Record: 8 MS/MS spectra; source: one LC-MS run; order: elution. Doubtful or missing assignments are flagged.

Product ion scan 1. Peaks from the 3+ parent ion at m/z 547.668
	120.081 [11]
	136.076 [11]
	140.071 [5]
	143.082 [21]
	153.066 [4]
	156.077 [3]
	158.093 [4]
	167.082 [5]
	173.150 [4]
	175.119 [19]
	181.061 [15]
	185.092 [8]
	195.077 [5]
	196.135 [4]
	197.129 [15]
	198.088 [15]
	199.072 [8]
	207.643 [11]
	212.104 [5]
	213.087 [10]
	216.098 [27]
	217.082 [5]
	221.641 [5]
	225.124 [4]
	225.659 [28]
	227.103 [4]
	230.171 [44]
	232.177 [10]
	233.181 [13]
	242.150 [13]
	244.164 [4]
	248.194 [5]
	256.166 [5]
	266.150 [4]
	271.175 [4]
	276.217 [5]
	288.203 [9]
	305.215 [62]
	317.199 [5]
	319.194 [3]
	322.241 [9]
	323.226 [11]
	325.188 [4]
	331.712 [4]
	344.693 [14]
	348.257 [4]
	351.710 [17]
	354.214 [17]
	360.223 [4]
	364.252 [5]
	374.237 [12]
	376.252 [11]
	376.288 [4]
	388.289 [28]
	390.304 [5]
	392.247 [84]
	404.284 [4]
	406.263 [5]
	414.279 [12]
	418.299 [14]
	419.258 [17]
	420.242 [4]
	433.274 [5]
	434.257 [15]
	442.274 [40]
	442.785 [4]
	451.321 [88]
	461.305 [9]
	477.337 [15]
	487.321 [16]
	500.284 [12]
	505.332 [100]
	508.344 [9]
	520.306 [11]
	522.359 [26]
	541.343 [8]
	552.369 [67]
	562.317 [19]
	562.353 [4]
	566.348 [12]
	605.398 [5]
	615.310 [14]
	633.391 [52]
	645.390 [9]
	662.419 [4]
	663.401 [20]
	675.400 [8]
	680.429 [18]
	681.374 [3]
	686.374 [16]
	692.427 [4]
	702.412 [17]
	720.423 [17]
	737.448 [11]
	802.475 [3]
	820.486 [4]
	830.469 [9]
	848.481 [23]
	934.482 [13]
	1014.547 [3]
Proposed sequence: (+304.21)-SLQSQLQTK(+304.21)
Estimated probability: 99%
Competing matches: none close
Molecular formula: C59[13C]14H127N15[15N]4O22
Calculated monoisotopic mass: 1639.9754 Da
Bond coverage: 8 of 8
Order not fixed by the main ion series: none
Fragment matches: 305.215 intact tag; 331.712 y3-H2O^2+; 364.252 a1; 392.247 b1; 451.321 y1; 477.337 a2; 487.321 b2-H2O; 505.332 b2; 552.369 y2; 605.398 a3; 633.391 b3; 662.419 y3-H2O; 663.401 y3-NH3; 680.429 y3; 692.427 a4; 702.412 b4-H2O; 720.423 b4; 820.486 a5; 830.469 b5-H2O; 848.481 b5

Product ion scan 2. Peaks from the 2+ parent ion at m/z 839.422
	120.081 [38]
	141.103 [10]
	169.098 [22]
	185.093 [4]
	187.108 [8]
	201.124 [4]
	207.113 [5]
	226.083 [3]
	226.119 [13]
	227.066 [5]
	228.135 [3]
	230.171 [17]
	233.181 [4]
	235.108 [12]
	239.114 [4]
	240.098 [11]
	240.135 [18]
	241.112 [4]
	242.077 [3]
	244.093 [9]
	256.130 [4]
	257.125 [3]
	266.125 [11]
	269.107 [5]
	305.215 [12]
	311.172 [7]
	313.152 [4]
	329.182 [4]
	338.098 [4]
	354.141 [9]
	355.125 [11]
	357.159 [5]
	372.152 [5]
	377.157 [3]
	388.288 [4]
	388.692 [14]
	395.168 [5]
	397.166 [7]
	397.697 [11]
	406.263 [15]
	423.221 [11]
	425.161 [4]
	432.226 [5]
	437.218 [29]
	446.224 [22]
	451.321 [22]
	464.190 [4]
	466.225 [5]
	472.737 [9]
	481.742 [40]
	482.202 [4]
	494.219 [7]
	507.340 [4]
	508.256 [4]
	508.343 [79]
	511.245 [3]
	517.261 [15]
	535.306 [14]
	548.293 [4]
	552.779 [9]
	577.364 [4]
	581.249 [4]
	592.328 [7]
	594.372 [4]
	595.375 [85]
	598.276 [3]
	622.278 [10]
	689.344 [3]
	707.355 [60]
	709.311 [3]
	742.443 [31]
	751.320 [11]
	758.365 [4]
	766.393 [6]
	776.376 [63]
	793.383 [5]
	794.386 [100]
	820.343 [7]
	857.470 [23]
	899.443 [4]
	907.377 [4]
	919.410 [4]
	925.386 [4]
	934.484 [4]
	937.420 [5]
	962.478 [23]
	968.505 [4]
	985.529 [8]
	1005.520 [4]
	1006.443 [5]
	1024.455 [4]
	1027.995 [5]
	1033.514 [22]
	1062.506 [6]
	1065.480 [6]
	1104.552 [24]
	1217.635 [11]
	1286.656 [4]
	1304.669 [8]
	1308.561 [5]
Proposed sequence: no peptide assigned

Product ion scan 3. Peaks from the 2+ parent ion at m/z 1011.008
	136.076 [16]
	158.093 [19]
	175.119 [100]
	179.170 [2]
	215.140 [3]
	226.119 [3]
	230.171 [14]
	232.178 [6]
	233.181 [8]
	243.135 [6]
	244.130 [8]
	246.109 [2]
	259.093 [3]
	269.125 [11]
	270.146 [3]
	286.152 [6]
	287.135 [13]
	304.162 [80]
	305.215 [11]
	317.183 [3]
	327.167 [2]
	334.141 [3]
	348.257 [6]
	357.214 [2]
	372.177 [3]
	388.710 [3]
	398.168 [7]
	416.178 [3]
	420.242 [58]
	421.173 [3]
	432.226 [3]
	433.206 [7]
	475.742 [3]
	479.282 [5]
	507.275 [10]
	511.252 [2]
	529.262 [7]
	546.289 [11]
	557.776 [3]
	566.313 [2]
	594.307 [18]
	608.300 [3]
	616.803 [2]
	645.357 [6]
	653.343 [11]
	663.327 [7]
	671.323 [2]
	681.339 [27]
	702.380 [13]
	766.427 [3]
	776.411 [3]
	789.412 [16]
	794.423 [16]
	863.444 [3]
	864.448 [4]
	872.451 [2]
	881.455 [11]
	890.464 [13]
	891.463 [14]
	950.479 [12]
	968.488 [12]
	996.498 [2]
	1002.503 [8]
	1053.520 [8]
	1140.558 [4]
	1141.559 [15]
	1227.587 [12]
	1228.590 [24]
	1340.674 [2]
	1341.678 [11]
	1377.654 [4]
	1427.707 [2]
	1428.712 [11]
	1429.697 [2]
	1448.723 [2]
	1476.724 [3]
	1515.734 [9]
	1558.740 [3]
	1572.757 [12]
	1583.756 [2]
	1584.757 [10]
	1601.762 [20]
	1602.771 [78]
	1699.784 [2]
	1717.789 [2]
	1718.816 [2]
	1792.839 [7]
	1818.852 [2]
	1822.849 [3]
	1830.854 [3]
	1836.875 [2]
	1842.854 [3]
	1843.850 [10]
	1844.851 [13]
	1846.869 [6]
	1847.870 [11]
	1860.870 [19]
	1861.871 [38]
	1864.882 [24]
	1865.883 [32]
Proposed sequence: (+304.21)-DSSSLSSYTSGVLEER
Estimated probability: 99%
Competing matches: none close
Molecular formula: C78[13C]7H138N20[15N]2O34
Calculated monoisotopic mass: 2019.9921 Da
Bond coverage: 15 of 15
Order not fixed by the main ion series: none
Fragment matches: 136.076 imm Y; 158.093 y1-NH3; 175.119 y1; 215.140 int(LE-CO); 226.119 int(SGV-H2O); 243.135 int(LE); 244.130 int(SGV); 246.109 int(TSG); 259.093 int(EE); 286.152 y2-H2O; 287.135 y2-NH3; 304.162 y2; 305.215 intact tag; 357.214 int(SGVL); 372.177 int(LEE); 416.178 y3-NH3; 420.242 b1; 433.206 y3; 479.282 a2; 507.275 b2; 529.262 y4-NH3; 546.289 y4; 566.313 a3; 594.307 b3; 645.357 y5; 653.343 a4; 663.327 b4-H2O; 681.339 b4; 702.380 y6; 766.427 a5; 776.411 b5-H2O; 789.412 y7; 794.423 b5; 863.444 b6-H2O; 872.451 y8-H2O; 881.455 b6; 890.464 y8; 891.463 y8 isotope; 950.479 b7-H2O; 968.488 b7; 1053.520 y9; 1140.558 y10; 1227.587 y11; 1340.674 y12; 1427.707 y13; 1583.756 y15-H2O; 1601.762 y15

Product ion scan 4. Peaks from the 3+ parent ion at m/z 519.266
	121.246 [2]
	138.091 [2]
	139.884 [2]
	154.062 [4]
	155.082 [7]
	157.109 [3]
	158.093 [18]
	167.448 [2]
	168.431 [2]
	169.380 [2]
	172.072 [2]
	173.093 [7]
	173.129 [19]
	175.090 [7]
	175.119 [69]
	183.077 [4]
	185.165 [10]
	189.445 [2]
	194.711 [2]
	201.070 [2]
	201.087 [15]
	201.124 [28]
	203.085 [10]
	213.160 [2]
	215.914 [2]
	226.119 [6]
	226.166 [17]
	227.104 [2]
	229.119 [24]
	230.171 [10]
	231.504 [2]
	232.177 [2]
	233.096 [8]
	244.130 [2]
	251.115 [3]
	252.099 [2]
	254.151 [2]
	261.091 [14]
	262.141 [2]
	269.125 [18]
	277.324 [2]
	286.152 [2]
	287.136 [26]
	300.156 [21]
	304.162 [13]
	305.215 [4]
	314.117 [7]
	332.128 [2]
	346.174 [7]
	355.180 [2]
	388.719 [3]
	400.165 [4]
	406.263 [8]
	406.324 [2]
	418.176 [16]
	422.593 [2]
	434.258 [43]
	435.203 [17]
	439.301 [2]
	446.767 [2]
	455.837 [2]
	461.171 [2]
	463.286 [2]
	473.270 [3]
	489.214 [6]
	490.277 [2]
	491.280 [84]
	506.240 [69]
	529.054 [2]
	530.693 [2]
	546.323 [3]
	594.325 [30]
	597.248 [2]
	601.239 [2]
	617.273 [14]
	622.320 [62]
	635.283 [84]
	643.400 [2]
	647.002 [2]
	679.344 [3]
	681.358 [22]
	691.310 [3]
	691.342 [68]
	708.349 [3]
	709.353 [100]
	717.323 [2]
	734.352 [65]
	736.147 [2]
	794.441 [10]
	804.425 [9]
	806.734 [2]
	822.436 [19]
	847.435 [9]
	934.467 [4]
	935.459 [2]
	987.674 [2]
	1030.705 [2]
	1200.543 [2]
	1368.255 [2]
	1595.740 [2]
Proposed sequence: (+304.21)-EGMSIVEAMER
Estimated probability: 99%
Competing matches: none close
Molecular formula: C58[13C]7H111N15[15N]2O22S2
Calculated monoisotopic mass: 1554.7707 Da
Bond coverage: 10 of 10
Order not fixed by the main ion series: none
Fragment matches: 157.109 y1-H2O; 158.093 y1-NH3; 173.093 int(EA-CO); 173.129 int(SI-CO); 175.090 int(AM-CO); 175.119 y1; 183.077 int(EA-H2O); 185.165 int(IV-CO); 201.087 int(EA); 201.124 int(SI); 203.085 int(AM); 213.160 int(IV); 229.119 int(VE); 233.096 int(ME-CO); 261.091 int(ME); 286.152 y2-H2O; 287.136 y2-NH3; 300.156 int(VEA); 304.162 y2; 305.215 intact tag; 314.117 int(EAM-H2O); 332.128 int(EAM); 406.263 a1; 418.176 y3-NH3; 434.258 b1; 435.203 y3; 461.171 int(EAME); 463.286 a2; 473.270 b2-H2O; 489.214 y4-NH3; 491.280 b2; 506.240 y4; 594.325 a3; 617.273 y5-H2O; 622.320 b3; 635.283 y5; 681.358 a4; 691.342 b4-H2O; 709.353 b4; 717.323 y6-NH3; 734.352 y6; 794.441 a5; 804.425 b5-H2O; 822.436 b5; 847.435 y7; 934.467 y8

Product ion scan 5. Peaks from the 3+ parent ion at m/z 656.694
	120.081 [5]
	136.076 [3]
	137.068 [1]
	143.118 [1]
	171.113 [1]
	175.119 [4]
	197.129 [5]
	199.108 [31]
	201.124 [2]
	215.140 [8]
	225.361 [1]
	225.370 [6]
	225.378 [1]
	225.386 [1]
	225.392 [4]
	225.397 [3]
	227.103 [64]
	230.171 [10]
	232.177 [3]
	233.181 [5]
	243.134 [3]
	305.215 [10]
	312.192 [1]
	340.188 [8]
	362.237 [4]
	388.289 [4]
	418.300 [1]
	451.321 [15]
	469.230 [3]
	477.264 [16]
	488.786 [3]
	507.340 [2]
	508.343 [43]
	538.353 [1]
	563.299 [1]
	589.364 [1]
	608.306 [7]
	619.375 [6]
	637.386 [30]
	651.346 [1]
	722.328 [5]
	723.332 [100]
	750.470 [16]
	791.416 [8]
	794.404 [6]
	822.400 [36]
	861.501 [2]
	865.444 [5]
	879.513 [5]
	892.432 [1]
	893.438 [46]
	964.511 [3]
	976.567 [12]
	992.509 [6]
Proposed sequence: (+304.21)-GDMDVAVPEIEGK(+304.21)
Estimated probability: 99%
Competing matches: none close
Molecular formula: C73[13C]14H144N16[15N]4O28S
Calculated monoisotopic mass: 1967.0531 Da
Bond coverage: 12 of 12
Order not fixed by the main ion series: none
Fragment matches: 143.118 int(VA-CO); 171.113 int(VA); 197.129 int(VP); 199.108 int(PE-CO); 215.140 int(EI-CO); 227.103 int(PE); 243.134 int(EI); 305.215 intact tag; 340.188 int(PEI); 362.237 b1; 451.321 y1; 469.230 int(PEIE); 477.264 b2; 488.786 y6^2+; 508.343 y2; 608.306 b3; 619.375 y3-H2O; 637.386 y3; 723.332 b4; 750.470 y4; 794.404 a5; 822.400 b5; 861.501 y5-H2O; 865.444 a6; 879.513 y5; 893.438 b6; 964.511 a7; 976.567 y6; 992.509 b7

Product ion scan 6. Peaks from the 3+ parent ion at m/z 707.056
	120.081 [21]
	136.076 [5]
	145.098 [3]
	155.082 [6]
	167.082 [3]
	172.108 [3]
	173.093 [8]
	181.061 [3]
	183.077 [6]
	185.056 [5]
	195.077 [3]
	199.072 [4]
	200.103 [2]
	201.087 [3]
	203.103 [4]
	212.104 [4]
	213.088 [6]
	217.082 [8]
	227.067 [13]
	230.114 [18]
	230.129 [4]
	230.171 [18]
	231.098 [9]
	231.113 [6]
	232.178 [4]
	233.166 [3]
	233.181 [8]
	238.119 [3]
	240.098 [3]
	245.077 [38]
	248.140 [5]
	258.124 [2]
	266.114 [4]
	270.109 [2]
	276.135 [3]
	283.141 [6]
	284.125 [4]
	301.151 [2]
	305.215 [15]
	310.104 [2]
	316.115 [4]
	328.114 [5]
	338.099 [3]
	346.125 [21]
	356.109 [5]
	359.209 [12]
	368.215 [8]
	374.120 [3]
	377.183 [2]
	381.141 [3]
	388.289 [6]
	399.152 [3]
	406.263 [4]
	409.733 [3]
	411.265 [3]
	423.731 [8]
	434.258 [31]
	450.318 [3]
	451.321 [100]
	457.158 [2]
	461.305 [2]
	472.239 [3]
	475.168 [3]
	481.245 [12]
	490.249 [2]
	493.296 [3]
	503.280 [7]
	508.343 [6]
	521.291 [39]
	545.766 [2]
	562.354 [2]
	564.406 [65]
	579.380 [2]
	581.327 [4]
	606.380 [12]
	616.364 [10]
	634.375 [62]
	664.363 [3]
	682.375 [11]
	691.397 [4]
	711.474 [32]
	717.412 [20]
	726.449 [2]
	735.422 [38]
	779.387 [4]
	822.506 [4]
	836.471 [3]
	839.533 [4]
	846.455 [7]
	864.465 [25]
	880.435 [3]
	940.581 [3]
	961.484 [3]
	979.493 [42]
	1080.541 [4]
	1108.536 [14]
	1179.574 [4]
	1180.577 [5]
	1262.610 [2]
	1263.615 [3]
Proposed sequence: (+304.21)-ESLTEDEATQFLK(+304.21)
Estimated probability: 99%
Competing matches: none close
Molecular formula: C81[13C]14H153N17[15N]4O32
Calculated monoisotopic mass: 2118.1342 Da
Bond coverage: 12 of 12
Order not fixed by the main ion series: none
Fragment matches: 120.081 imm F; 145.098 int(AT-CO); 155.082 int(AT-H2O); 173.093 int(AT); 183.077 int(EA-H2O); 201.087 int(EA); 203.103 int(TE-CO); 212.104 int(TQ-H2O); 213.088 int(TE-H2O); 217.082 int(ED-CO); 227.067 int(ED-H2O); 230.114 int(TQ); 231.098 int(TE); 245.077 int(ED); 248.140 int(QF-CO); 276.135 int(QF); 283.141 int(ATQ-H2O); 301.151 int(ATQ); 305.215 intact tag; 316.115 int(DEA); 328.114 int(TED-H2O); 346.125 int(TED); 356.109 int(EDE-H2O); 374.120 int(EDE); 377.183 int(TQF); 406.263 a1; 434.258 b1; 451.321 y1; 475.168 int(TEDE); 493.296 a2; 503.280 b2-H2O; 521.291 b2; 564.406 y2; 606.380 a3; 616.364 b3-H2O; 634.375 b3; 711.474 y3; 717.412 b4-H2O; 735.422 b4; 822.506 y4-NH3; 836.471 a5; 839.533 y4; 846.455 b5-H2O; 864.465 b5; 940.581 y5; 961.484 b6-H2O; 979.493 b6; 1080.541 a7; 1108.536 b7; 1179.574 b8; 1180.577 b8 isotope; 1262.610 b9-H2O; 1263.615 b9-H2O isotope

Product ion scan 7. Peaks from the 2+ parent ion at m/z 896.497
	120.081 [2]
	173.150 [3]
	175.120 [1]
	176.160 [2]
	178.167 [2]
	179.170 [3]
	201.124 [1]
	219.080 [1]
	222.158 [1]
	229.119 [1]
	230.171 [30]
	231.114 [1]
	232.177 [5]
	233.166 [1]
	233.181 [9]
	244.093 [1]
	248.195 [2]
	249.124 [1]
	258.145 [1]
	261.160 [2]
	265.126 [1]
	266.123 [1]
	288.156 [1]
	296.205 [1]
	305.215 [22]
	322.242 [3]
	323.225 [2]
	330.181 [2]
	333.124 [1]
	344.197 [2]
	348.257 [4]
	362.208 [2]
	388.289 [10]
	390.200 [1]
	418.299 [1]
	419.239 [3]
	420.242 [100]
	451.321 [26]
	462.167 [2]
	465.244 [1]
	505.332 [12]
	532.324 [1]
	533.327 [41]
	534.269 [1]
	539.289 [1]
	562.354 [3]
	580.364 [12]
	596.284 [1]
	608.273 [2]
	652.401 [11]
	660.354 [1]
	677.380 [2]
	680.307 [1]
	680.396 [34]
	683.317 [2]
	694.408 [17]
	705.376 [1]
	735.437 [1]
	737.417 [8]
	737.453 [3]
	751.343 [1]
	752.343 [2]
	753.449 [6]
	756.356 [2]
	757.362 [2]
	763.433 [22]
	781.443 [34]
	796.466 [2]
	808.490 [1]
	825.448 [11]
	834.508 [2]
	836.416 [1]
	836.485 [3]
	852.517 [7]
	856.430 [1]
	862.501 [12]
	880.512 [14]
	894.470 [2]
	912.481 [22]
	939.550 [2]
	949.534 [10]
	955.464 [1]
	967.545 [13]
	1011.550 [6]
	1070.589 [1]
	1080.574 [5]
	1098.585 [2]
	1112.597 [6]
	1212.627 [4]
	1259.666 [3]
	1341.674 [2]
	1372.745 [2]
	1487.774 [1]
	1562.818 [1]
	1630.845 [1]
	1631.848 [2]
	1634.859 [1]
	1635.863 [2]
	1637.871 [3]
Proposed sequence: (+304.21)-DIFTVSMNEK(+304.21)
Estimated probability: 99%
Competing matches: none close
Molecular formula: C67[13C]14H132N14[15N]4O24S
Calculated monoisotopic mass: 1790.9734 Da
Bond coverage: 9 of 9
Order not fixed by the main ion series: none
Fragment matches: 120.081 imm F; 201.124 int(TV); 219.080 int(SM); 231.114 int(FT-H2O); 233.166 int(IF-CO); 244.093 int(NE); 249.124 int(FT); 261.160 int(IF); 288.156 int(TVS); 305.215 intact tag; 333.124 int(SMN); 344.197 int(IFT-H2O); 362.208 int(IFT); 420.242 b1; 451.321 y1; 462.167 int(SMNE); 505.332 a2; 533.327 b2; 562.354 y2-H2O; 580.364 y2; 652.401 a3; 677.380 y3-NH3; 680.396 b3; 694.408 y3; 753.449 a4; 763.433 b4-H2O; 781.443 b4; 825.448 y4; 852.517 a5; 862.501 b5-H2O; 880.512 b5; 894.470 y5-H2O; 912.481 y5; 939.550 a6; 949.534 b6-H2O; 967.545 b6; 1011.550 y6; 1070.589 a7; 1080.574 b7-H2O; 1098.585 b7; 1112.597 y7; 1212.627 b8; 1259.666 y8; 1341.674 b9; 1372.745 y9

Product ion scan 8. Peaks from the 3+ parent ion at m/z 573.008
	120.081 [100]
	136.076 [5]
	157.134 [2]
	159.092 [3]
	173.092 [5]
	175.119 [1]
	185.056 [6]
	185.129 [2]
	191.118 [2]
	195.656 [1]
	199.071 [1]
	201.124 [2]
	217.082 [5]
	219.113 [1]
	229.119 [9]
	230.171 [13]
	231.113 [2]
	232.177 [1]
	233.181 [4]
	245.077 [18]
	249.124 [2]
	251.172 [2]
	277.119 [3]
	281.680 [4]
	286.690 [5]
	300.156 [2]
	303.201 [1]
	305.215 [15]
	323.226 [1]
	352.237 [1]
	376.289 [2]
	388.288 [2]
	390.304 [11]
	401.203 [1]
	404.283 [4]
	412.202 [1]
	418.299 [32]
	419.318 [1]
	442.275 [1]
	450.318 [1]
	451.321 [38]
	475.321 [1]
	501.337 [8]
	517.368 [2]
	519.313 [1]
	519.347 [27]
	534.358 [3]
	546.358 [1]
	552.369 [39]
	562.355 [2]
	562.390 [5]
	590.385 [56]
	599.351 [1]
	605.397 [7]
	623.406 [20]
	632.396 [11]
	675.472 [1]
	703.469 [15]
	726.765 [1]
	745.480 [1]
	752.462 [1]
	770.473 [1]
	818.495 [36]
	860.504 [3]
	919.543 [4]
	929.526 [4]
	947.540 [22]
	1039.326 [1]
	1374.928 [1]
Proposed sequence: (+304.21)-ITALDEFATK(+304.21)
Estimated probability: 99%
Competing matches: none close
Molecular formula: C66[13C]14H131N13[15N]4O23
Calculated monoisotopic mass: 1715.9955 Da
Bond coverage: 9 of 9
Order not fixed by the main ion series: none
Fragment matches: 120.081 imm F; 157.134 int(AL-CO); 173.092 int(TA); 185.129 int(AL); 191.118 int(FA-CO); 201.124 int(LD-CO); 217.082 int(DE-CO); 219.113 int(FA); 229.119 int(LD); 245.077 int(DE); 249.124 int(EF-CO); 277.119 int(EF); 300.156 int(ALD); 303.201 y3-H2O^2+; 305.215 intact tag; 390.304 a1; 401.203 int(TALD); 418.299 b1; 451.321 y1; 501.337 b2-H2O; 519.347 b2; 534.358 y2-H2O; 552.369 y2; 562.390 a3; 590.385 b3; 605.397 y3-H2O; 623.406 y3; 675.472 a4; 703.469 b4; 752.462 y4-H2O; 770.473 y4; 818.495 b5; 919.543 a6; 929.526 b6-H2O; 947.540 b6

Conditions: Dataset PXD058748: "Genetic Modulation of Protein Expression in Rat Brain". The sample originates from Rattus norvegicus. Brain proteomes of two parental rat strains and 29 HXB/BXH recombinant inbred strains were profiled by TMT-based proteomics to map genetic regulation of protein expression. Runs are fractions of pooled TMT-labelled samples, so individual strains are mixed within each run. The sample: material: whole brain. Digestion of the proteins employed trypsin. Fragment spectra were generated by HCD and measured on Orbitrap Fusion.